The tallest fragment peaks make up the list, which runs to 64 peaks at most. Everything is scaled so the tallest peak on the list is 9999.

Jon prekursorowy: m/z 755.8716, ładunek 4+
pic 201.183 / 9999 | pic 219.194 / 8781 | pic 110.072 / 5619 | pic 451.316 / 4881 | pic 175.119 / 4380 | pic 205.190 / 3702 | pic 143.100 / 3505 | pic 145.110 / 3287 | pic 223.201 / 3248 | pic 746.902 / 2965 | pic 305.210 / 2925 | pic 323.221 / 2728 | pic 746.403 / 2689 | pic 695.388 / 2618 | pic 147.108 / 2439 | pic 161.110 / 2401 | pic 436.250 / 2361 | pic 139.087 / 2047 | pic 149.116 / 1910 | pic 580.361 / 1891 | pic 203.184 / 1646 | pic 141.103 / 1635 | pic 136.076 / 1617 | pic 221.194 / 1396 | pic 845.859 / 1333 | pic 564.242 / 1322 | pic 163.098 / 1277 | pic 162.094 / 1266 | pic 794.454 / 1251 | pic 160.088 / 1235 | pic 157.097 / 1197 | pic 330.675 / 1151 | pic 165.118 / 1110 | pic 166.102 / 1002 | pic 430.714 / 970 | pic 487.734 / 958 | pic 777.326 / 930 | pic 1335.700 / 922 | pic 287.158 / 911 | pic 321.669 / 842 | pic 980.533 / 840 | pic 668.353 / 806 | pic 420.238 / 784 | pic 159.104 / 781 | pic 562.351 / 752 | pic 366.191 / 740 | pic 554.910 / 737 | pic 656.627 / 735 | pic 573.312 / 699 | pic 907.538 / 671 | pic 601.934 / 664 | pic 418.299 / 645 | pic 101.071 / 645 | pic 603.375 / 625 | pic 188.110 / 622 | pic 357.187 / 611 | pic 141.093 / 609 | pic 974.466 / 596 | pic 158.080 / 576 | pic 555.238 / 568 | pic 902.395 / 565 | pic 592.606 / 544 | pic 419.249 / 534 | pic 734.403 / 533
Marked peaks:
| m/z | ion |
|---|---|
| 451.316 | y_1 +K(+304.21) |
| 580.361 | y_2 +E |
| 695.388 | y_3 +D |
| 794.454 | y_4 +V |
| 907.538 | y_5 +L |
| 734.403 | y_9++ |
| 436.250 | b_1 +(+304.21)-M |
| 573.312 | b_2 +H |
| 287.158 | b_2++ |
| 330.675 | b_3++ +S |
| 366.191 | b_4++ +A |
| 430.714 | b_5++ +E |
| 974.466 | b_6 +N |
| 487.734 | b_6++ |
| 777.326 | b_11++ |
| 845.859 | b_12++ +H |
| 564.242 | b_12+++ |
| 902.395 | b_13++ +I |
| 601.934 | b_13+++ |
| 562.351 | y_2-H2O |
| 321.669 | b_3-H2O++ |
| 357.187 | b_4-H2O++ |
| 110.072 | H immonium |
| 136.076 | Y immonium |
| 305.210 | intact tag |
Call: (+304.21)-MHSAENPDDHDHIYFLVDEK(+304.21) (99%)
Elemental formula: C119[13C]14H198N34[15N]2O42S; Theoretical neutral mass: 3019.4595 Da; Explained intensity: 33%; Organism: Acanthochromis polyacanthus

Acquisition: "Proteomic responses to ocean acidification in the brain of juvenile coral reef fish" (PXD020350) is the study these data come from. Sample source (organism): Acanthochromis polyacanthus. Recorded for this sample: material: whole brain; time: juvenile, 5 weeks old; extract: protein, tryptic peptides, SCX fractionated; mixed channels: control and elevated CO2 (short-term, long-term, inter-generational) for sensitive and tolerant parental phenotypes. The peptides result from digestion with trypsin. Measured on Q Exactive HF.